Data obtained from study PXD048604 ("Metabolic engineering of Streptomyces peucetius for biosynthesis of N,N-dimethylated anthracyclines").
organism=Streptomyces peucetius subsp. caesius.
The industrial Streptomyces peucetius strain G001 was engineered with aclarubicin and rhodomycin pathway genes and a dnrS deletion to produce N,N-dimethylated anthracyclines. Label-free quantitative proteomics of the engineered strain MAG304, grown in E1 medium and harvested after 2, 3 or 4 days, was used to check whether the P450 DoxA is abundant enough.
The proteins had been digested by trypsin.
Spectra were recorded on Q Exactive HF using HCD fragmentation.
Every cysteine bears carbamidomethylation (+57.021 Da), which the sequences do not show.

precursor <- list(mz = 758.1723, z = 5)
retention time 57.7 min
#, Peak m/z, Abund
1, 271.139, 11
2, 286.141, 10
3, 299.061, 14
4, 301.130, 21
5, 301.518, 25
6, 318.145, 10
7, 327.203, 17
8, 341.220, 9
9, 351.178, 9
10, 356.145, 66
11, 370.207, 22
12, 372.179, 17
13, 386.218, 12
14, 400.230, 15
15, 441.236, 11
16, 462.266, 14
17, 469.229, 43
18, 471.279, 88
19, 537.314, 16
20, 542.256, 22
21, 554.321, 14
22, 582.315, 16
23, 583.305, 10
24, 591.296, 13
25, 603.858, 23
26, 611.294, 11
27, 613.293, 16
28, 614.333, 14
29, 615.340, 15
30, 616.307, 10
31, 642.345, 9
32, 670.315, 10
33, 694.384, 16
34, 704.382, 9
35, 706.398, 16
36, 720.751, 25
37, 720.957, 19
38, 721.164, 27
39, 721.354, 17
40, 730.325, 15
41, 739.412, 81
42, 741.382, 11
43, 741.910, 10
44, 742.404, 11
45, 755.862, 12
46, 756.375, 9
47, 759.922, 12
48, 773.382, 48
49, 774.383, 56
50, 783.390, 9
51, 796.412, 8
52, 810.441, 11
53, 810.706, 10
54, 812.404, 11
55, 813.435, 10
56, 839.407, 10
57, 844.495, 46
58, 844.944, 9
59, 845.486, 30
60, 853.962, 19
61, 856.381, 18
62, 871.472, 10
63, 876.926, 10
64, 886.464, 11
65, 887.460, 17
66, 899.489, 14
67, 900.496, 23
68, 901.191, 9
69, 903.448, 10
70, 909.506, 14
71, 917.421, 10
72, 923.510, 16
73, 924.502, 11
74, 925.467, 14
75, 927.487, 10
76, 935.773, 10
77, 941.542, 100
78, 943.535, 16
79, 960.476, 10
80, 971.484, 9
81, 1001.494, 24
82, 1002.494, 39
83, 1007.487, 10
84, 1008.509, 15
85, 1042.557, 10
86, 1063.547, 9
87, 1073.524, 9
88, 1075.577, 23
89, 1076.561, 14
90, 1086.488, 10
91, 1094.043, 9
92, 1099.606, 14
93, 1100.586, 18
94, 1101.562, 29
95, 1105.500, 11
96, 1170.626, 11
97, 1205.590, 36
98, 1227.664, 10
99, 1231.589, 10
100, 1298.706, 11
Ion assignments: 844.495 -> y7, 941.542 -> y8 +P, 471.279 -> y8++, 1099.606 -> y10 +GT, 1170.626 -> y11 +A, 1227.664 -> y12 +G, 614.333 -> y12++, 1298.706 -> y13 +A, 706.398 -> y14++ +L, 741.910 -> y15++ +A, 810.441 -> y16++ +H, 853.962 -> y17++ +S, 927.487 -> y18++ +F, 642.345 -> y19+++ +A, 286.141 -> b3 +TSP, 924.502 -> y8-NH3, 462.266 -> y8-H2O++, 844.944 -> y17-H2O++, 327.203 -> int IAAA, 351.178 -> int AAAH, 356.145 -> int PEE, 469.229 -> int PEEL, 582.315 -> int PEELI, 694.384 -> int PPTRLE
Proposed peptide: TSPEELIAAAHSSCFNM(ox)AFSHALAGAGTPPTRLETK
Estimated probability: 0.90
Modifications: oxidation on M17
Error: +2.9 ppm
Matched intensity: 31%
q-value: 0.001
Observed mass: 3785.825 Da
Stretches of unproven order: T1-P3, E4-M17, G27-T28, P30-K36